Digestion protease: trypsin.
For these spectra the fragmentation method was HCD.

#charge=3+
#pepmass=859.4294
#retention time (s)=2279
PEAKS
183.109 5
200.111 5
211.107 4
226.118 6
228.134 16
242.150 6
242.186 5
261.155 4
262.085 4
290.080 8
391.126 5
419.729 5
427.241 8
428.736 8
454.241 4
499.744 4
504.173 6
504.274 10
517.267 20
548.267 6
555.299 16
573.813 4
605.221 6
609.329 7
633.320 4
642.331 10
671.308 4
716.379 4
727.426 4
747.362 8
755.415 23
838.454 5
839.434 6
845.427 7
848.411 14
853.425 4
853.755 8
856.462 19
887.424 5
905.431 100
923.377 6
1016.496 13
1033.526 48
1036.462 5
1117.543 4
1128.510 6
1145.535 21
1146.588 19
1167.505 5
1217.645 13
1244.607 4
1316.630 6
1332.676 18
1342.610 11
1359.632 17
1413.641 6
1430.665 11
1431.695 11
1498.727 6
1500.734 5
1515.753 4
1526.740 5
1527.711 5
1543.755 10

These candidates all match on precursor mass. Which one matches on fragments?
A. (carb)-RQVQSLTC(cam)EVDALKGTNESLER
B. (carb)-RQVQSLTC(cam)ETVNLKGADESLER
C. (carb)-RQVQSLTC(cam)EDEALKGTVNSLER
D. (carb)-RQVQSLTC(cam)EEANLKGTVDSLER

(carb)-RQVQSLTC(cam)EVDALKGTNESLER, candidate A.

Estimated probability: 99%
Assignments: 228.134 = internal-QV | 242.186 = internal-LK | 262.085 = internal-TC(cam) | 290.080 = internal-C(cam)E | 391.126 = internal-TC(cam)E | 419.729 = b7-H2O^2+ | 427.241 = b3 | 428.736 = b7^2+ | 499.744 = b8-H2O^2+ | 504.173 = internal-C(cam)EVD | 504.274 = y4 | 517.267 = y9^2+ | 555.299 = b4 | 573.813 = y10^2+ | 609.329 = y11^2+ | 633.320 = y5 | 642.331 = b5 | 671.308 = b11-H2O^2+ | 716.379 = y13^2+ | 747.362 = y6 | 755.415 = b6 | 838.454 = b7-H2O | 839.434 = b7-NH3 | 848.411 = y7 | 853.425 = prec-H2O^3+ | 853.755 = prec-NH3^3+ | 856.462 = b7 | 887.424 = y8-H2O | 905.431 = y8 | 1016.496 = b8 | 1033.526 = y9 | 1117.543 = a9 | 1128.510 = b9-NH3 | 1145.535 = b9 | 1217.645 = y11 | 1244.607 = b10 | 1332.676 = y12 | 1342.610 = b11-NH3 | 1359.632 = b11 | 1413.641 = b12-NH3 | 1430.665 = b12 | 1515.753 = a13 | 1543.755 = b13